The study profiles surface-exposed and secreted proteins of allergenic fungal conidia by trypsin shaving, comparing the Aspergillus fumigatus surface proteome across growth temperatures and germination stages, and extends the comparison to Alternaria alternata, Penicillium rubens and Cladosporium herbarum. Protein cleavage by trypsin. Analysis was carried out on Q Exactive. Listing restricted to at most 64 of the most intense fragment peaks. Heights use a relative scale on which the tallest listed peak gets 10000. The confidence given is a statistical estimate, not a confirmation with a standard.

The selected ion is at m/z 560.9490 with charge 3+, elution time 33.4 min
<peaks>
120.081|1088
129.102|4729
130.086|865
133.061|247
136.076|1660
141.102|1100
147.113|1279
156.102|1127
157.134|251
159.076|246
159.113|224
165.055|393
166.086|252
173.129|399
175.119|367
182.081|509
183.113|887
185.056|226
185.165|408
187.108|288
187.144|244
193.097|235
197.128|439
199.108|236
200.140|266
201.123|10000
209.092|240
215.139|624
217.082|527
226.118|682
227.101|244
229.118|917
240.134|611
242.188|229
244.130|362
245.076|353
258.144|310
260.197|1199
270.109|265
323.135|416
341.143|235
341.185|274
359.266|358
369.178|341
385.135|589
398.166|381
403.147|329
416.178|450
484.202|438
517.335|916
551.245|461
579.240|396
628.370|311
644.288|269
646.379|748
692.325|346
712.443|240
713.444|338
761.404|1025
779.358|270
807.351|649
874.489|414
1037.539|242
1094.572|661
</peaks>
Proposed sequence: DIDDKGYLDEGTVIK, 99%
Monoisotopic mass: 1679.8254 Da
Precursor mass error: -0.1 ppm
Matched intensity: 65%
Bond coverage: 10 of 14
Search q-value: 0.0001
Fragment annotation:
129.102: y1-H2O
130.086: y1-NH3
136.076: Y immonium
147.113: y1
159.076: internal-GT
201.123: a2
217.082: internal-DE-CO
229.118: b2
240.134: internal-GTV-H2O
242.188: y2-H2O
244.130: internal-DK
245.076: internal-DE
258.144: internal-GTV
260.197: y2
359.266: y3
403.147: internal-DEGT
416.178: internal-DDKG
517.335: y5
628.370: y6-H2O
644.288: b6
646.379: y6
761.404: y7
779.358: a7
807.351: b7
874.489: y8
1094.572: y10